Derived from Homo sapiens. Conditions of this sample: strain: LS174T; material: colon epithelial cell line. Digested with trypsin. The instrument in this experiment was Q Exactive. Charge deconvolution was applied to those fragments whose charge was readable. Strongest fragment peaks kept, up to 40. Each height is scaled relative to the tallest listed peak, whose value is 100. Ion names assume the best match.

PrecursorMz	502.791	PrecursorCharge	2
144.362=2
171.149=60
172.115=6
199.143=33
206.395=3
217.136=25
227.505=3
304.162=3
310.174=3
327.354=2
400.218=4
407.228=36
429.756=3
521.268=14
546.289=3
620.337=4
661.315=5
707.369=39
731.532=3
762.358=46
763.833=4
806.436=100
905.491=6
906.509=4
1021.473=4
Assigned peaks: 310.174 [y2+ +YK] | 407.228 [y3+ +P] | 521.268 [y4+ +N] | 620.337 [y5+ +V] | 707.369 [y6+ +S] | 806.436 [y7+ +V] | 199.143 [b2+ +VV] | 171.149 [a2+] | 400.218 [int VSVN]
Assignment: VVVSVNPYK
Match probability: 99%
Chemical formula: C47H77N11O13
Share of listed intensity explained: 71%
Bonds covered: 6 of 8
Protein's organism: Homo sapiens
Neutral mass: 1003.567 Da
Specificity: one end was not made by the enzyme